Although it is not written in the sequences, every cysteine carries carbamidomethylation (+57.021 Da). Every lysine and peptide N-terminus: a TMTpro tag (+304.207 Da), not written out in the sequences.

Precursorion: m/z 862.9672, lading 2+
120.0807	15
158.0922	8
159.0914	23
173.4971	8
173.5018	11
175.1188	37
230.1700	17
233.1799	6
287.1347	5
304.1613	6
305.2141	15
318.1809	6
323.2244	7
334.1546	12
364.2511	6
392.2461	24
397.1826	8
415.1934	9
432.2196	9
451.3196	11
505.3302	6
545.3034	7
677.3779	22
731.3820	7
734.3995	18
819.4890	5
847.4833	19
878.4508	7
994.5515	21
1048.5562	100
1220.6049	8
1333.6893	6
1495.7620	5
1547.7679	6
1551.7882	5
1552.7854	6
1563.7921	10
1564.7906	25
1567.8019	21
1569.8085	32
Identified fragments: 175.1188 = y1, 304.1613 = y2, 432.2196 = y3, 545.3034 = y4, 731.3820 = y5, 878.4508 = y6, 1048.5562 = y8, 1220.6049 = y10, 1333.6893 = y11, 392.2461 = b1, 505.3302 = b2, 677.3779 = b4, 734.3995 = b5, 847.4833 = b6, 994.5515 = b7, 158.0922 = y1-NH3, 287.1347 = y2-NH3, 415.1934 = y3-NH3, 364.2511 = a1, 819.4890 = a6, 318.1809 = GIF internal, 334.1546 = FW internal, 120.0807 = Imm-F, 159.0914 = Imm-W, 305.2141 = intact tag
Best candidate: SLGDGIFWIQER (99%)
Modifications: only the fixed ones | Molecular formula: C73[13C]7H122N18[15N]2O22 | Theoretical neutral mass: 1723.9218 Da | Explained intensity: 69% | Bonds covered: 10 of 11 | Taxon: Rattus norvegicus

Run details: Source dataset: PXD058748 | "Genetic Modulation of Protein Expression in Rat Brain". Sampled organism(s): Rattus norvegicus. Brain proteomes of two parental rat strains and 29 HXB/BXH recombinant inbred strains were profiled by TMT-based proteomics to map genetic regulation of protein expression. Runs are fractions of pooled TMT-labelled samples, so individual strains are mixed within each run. The sample: material: whole brain. The peptides result from digestion with trypsin. Instrument = Orbitrap Fusion; fragmentation = HCD.